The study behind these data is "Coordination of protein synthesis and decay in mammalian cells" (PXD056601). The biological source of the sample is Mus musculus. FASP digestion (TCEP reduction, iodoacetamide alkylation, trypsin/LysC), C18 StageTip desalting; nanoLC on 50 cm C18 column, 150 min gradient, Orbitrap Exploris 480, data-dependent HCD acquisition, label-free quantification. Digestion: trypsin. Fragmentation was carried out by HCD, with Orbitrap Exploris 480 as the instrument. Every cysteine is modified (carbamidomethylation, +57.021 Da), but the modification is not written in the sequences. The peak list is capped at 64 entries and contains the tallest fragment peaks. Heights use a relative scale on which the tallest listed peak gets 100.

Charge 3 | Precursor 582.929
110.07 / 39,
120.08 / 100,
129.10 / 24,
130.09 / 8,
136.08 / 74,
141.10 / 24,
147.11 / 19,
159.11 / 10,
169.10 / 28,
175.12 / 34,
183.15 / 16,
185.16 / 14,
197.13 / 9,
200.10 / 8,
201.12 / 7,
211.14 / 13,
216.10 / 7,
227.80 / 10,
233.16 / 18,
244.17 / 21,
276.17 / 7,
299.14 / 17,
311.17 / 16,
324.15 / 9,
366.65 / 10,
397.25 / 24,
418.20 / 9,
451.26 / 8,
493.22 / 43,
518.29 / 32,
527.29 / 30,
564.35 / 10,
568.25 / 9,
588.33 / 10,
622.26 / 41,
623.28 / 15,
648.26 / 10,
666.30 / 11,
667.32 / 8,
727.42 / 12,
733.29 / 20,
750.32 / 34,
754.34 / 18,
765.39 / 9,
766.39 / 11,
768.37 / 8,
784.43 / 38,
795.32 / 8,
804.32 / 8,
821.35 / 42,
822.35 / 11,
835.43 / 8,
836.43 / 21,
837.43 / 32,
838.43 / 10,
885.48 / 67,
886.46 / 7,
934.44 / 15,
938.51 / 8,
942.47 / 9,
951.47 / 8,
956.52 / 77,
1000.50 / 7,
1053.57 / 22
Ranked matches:
1. TSDFNTFLAQEGCTR, 99%
Modifications: only the fixed ones
Theoretical neutral mass: 1745.7679 Da
Bonds covered: 7 of 14
Neutral mass: 1745.765 Da
Order not fixed by the main ion series: T1-F7, G12-C13
Ions assigned: imm. F (120.08), y1 (175.12), y2 (276.17), y6-H2O++ (366.65), y4 (493.22), y5 (622.26), b6-H2O (648.26), y6-NH3 (733.29), y6 (750.32), b7-H2O (795.32), y7-NH3 (804.32), y7 (821.35), y8 (934.44)
Further peaks fit a co-eluting peptide: LPATGYLIYR (2+), giving b2 (211.14), y3 (451.26), y4 (564.35), y5 (727.42), y6 (784.43), y7 (885.48), y8 (956.52), y9 (1053.57)